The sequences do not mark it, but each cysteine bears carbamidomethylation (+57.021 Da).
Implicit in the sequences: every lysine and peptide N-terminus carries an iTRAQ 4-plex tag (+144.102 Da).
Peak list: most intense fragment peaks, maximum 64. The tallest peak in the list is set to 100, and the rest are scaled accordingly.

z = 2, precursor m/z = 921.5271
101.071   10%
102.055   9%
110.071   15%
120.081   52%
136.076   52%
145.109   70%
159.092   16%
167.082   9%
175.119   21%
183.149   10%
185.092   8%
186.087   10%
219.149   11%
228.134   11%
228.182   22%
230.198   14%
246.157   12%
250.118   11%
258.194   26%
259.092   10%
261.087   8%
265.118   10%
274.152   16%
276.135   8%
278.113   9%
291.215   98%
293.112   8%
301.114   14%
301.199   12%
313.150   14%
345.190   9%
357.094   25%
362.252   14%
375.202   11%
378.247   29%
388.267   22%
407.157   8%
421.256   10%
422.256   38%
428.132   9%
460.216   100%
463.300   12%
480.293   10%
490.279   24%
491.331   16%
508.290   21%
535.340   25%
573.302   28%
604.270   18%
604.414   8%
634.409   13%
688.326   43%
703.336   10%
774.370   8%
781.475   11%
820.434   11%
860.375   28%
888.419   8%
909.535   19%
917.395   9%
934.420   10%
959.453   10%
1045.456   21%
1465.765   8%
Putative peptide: LYSPSQIGAFVLMK - 99%
Modifications: only the fixed ones
Molecular formula: C81[13C]6H140N18[15N]2O21S
Calculated mass: 1841.0365 Da
Matched intensity: 43%
Bond coverage: 10 of 13
Protein: Stress-70 protein, mitochondrial (Hspa9, P38647)
Organism: Mus musculus
Neutral mass: 1841.040 Da
Residues whose order the peaks leave open: P4-Q6, G8-A9
Assignments: 291.22 [y1], 422.26 [y2], 535.34 [y3], 634.41 [y4], 781.48 [y5], 909.54 [y7], 258.19 [b1], 421.26 [b2], 508.29 [b3], 820.43 [b6], 490.28 [b3-H2O], 230.20 [a1], 480.29 [a3], 276.14 [int(GAF)], 313.15 [int(PSQ)], 375.20 [int(GAFV)], 101.07 [Q immonium], 120.08 [F immonium], 136.08 [Y immonium], 145.11 [tag ion]

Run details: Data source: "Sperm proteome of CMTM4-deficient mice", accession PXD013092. Species sampled: Mus musculus. Recorded for this sample: material: sperm; itraq mix: Cmtm4 knockout and wild type. Proteins were digested with trypsin. Instrument used: Q Exactive.